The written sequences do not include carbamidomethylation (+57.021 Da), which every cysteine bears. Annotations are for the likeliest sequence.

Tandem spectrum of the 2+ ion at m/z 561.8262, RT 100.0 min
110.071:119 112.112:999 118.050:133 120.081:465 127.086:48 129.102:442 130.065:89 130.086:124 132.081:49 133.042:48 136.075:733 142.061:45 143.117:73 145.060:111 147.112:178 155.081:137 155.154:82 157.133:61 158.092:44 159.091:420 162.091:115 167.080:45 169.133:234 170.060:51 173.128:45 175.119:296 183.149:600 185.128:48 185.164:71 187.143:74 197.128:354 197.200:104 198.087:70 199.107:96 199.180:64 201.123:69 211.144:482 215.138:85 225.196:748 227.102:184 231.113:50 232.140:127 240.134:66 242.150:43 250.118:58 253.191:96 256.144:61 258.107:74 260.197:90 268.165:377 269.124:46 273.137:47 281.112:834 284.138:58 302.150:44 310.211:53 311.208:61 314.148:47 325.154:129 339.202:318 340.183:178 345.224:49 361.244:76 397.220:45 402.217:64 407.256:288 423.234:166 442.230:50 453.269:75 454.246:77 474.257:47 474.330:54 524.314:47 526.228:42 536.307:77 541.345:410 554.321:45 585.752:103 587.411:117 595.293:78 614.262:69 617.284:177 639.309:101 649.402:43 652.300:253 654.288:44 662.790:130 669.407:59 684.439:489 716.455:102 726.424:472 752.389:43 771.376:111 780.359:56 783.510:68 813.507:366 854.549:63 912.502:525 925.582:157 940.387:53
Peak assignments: 175.119 is y1; 345.224 is y3; 541.345 is y5; 669.407 is y6; 726.424 is y7; 912.502 is y8; 211.144 is b2; 397.220 is b3; 454.246 is b4; 158.092 is y1-NH3; 524.314 is y5-NH3; 112.112 is a1; 183.149 is a2; 159.091 is immonium W
First choice: [Delta:H(2)C(2)]-LAWGQPVGLR - probable
Modifications: an acetaldehyde adduct on the N-terminus; Calculated monoisotopic mass: 1121.6346 Da; Mass error: +2.9 ppm; Explained intensity: 28%; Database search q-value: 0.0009; Protein match: Glutamine--tRNA ligase (QARS1, P47897); Taxon: Homo sapiens; Residues whose order the peaks leave open: L1-A2, P6-V7, G8-L9

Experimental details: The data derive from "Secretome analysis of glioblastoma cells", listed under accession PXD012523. This one is from Homo sapiens. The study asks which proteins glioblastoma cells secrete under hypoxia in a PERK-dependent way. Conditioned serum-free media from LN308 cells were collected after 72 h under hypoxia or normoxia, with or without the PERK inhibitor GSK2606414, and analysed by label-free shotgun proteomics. The sample: strain: LN308 glioblastoma cell line; material: conditioned medium (secretome); medium: serum-free DMEM; extract: ethanol-precipitated proteins, tryptic digest. Enzymatic digestion was performed using trypsin. The instrument was Q Exactive, and the fragmentation method was HCD.